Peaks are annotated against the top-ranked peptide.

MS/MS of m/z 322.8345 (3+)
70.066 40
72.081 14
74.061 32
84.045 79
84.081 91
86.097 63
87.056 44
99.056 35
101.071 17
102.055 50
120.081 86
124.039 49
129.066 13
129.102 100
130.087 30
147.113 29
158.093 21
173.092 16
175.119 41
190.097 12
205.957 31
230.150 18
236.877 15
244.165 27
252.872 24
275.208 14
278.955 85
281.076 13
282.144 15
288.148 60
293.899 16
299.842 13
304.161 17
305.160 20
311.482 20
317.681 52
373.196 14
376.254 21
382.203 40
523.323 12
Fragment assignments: 74.061 [y1²⁺] | 84.045 [immonium E-H2O] | 84.081 [immonium K-NH3] | 87.056 [a1] | 102.055 [immonium E] | 120.081 [immonium F] | 129.102 [y1-H2O] | 130.087 [y1-NH3] | 147.113 [y1] | 158.093 [a2] | 275.208 [y2] | 317.681 [y5-H2O²⁺] | 376.254 [y3] | 382.203 [y6-H2O²⁺] | 523.323 [y4]
Leading candidate: NAEEFTKK
Confidence in the match: 98%
Could also be: none found
Mods: none; Calculated monoisotopic mass: 965.4818 Da; Mass error: -0.1 ppm; Intensity explained: 50%; Bond coverage: 4 of 7; Measured neutral mass: 965.482 Da; Residues whose order the peaks leave open: N1-E4

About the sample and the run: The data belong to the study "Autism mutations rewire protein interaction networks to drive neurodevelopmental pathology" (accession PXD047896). Sample organism: Homo sapiens. Experimental condition: method: Orbitrap Fusion Lumos, label-free. Proteolysis was carried out with trypsin. Fragmented using HCD.